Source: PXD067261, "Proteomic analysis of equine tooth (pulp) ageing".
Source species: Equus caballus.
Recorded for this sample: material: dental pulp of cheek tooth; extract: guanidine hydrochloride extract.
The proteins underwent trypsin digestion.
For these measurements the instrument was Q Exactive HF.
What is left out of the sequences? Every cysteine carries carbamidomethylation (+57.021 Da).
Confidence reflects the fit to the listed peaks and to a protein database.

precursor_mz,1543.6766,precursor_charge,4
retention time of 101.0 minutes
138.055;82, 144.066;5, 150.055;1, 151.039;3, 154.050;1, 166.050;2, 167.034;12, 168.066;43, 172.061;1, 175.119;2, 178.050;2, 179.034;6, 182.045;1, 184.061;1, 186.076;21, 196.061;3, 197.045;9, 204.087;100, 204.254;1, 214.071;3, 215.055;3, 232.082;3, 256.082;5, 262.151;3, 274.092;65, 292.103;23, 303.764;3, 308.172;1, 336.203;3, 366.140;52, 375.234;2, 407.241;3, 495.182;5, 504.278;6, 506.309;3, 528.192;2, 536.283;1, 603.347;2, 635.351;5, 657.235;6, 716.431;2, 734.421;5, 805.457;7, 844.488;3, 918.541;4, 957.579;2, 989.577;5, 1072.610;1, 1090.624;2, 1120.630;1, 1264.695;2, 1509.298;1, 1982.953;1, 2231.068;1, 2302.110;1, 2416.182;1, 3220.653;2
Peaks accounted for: none
Proposed sequence: unidentified
Neutral mass: 6170.677 Da